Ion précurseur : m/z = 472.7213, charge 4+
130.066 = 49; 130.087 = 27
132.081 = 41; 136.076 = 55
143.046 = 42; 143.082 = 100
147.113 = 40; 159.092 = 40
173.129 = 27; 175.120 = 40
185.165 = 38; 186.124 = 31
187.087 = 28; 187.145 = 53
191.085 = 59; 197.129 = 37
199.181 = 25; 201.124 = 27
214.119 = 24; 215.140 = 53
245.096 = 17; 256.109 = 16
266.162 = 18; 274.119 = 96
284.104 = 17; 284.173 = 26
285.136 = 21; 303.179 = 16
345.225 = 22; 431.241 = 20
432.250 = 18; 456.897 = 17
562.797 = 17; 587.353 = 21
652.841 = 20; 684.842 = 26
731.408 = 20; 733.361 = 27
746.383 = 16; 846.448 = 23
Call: DWSMPM[Oxidation]HQLDSLFHK 80% / DWSM[Oxidation]PMHQLDSLFHK 5%
The doubt is over which residue is modified.
Measured neutral mass: 1886.856 Da
Fragment matches (top candidate):
130.066 = 49 [?]; 130.087 = 27 [y(1)-NH3]
132.081 = 41 [?]; 136.076 = 55 [?]
143.046 = 42 [?]; 143.082 = 100 [?]
147.113 = 40 [y(1)]; 159.092 = 40 [imm W]
173.129 = 27 [?]; 175.120 = 40 [?]
185.165 = 38 [?]; 186.124 = 31 [?]
187.087 = 28 [?]; 187.145 = 53 [?]
191.085 = 59 [?]; 197.129 = 37 [?]
199.181 = 25 [?]; 201.124 = 27 [?]
214.119 = 24 [?]; 215.140 = 53 [?]
245.096 = 17 [?]; 256.109 = 16 [?]
266.162 = 18 [y(2)-H2O]; 274.119 = 96 [a(2)]
284.104 = 17 [b(2)-H2O]; 284.173 = 26 [y(2)]
285.136 = 21 [?]; 303.179 = 16 [?]
345.225 = 22 [?]; 431.241 = 20 [y(3)]
432.250 = 18 [?]; 456.897 = 17 [y(11)+++]
562.797 = 17 [y(9)++]; 587.353 = 21 [?]
652.841 = 20 [y(11)-CH4SO++]; 684.842 = 26 [y(11)++]
731.408 = 20 [?]; 733.361 = 27 [?]
746.383 = 16 [y(6)]; 846.448 = 23 [?]

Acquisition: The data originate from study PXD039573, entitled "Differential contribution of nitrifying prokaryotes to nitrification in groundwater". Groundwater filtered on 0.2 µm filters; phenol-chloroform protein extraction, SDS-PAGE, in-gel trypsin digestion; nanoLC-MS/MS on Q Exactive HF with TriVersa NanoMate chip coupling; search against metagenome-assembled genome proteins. Sample conditions: material: groundwater filter biomass (0.2 µm); setting: karstic carbonate rock aquifer groundwater; extract: phenol-chloroform protein extract, in-gel tryptic digest. The protein sample was treated with trypsin for digestion. Spectra from Q Exactive HF, fragmentation method HCD.